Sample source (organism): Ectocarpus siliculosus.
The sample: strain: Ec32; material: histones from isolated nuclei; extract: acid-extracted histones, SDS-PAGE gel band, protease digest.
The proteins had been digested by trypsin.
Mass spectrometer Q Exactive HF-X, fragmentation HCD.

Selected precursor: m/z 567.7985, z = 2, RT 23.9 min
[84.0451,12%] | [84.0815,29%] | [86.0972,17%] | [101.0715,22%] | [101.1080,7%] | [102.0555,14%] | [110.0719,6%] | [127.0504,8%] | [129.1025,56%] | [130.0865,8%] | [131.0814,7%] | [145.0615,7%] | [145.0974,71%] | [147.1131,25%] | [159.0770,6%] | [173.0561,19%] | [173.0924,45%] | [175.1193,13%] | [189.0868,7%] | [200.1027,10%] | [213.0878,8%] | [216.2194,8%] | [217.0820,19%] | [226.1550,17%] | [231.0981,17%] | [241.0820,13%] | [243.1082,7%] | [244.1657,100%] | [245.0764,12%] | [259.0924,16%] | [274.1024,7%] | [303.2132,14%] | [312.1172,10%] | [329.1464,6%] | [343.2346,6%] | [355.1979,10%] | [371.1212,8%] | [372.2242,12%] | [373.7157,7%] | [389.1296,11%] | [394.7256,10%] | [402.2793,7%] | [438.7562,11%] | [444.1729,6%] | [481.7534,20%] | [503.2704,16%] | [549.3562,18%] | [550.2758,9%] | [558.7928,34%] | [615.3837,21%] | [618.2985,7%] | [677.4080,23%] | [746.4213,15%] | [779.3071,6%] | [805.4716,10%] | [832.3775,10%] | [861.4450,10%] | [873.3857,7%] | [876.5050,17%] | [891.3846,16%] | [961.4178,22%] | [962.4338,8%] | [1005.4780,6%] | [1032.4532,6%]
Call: EEAQQFVRK (99%)
Formula: C49H79N15O16; Theoretical neutral mass: 1133.5829 Da; Error: -0.4 ppm; Bond coverage: 8 of 8; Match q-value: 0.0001; Protein's organism: Ectocarpus siliculosus; Precursor neutral mass: 1133.582 Da; Residues whose order the peaks leave open: none
What each peak is: 129.1025: y1-H2O+; 558.7928: precursor-H2O++; 84.0815: immonium K-NH3; 147.1131: y1+; 677.4080: y5+; 101.0715: immonium Q; 549.3562: y4+; 231.0981: a2+; 876.5050: y7+; 259.0924: b2+; 503.2704: y8++; 303.2132: y2+; 102.0555: a1+; 241.0820: b2-H2O+; 84.0451: immonium E-H2O; 438.7562: y7++; 805.4716: y6+; 832.3775: b7+; 312.1172: b3-H2O+; 394.7256: y6-NH3++; 130.0865: y1-NH3+; 101.1080: immonium K; 402.2793: y3+; 329.1464: EAQ internal
Probably co-isolated: GDTDMGSKVPK, 2+, precursor 567.78. Ions: 173.0561: b2+; 244.1657: y2+; 274.1024: b3+; 343.2346: y3+; 389.1296: b4+; 615.3837: y6+; 746.4213: y7+; 861.4450: y8+; 891.3846: b9+